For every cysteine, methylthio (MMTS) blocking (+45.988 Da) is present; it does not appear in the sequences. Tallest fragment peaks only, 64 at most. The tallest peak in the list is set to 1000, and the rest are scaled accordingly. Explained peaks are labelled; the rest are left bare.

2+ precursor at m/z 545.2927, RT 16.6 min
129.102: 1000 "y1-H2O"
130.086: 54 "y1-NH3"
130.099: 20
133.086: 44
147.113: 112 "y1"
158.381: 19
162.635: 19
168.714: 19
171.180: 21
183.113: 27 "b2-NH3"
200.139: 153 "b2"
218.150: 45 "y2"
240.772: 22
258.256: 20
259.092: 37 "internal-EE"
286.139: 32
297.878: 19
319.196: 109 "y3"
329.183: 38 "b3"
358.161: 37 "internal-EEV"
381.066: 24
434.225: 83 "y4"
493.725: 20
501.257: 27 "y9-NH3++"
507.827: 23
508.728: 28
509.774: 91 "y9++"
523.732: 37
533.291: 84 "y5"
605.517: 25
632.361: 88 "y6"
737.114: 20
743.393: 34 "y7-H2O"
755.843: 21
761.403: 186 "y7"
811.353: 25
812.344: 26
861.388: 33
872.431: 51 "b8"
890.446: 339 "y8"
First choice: AKEEVVDTAK
Certainty: near certain
Molecular formula: C46H80N12O18
Calculated mass: 1088.5714 Da
Error: -0.5 ppm
Explained intensity: 83%
Bond coverage: 9 of 9
Source protein: Uncharacterized protein (AXG93_4875s1380, A0A176WMN7)
Species: Marchantia polymorpha
Precursor neutral mass: 1088.571 Da
Residues whose order the peaks leave open: none

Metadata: Sample: Marchantia polymorpha. Peptides were generated by digestion with trypsin. Mass spectrometer Orbitrap Exploris 480, fragmentation HCD.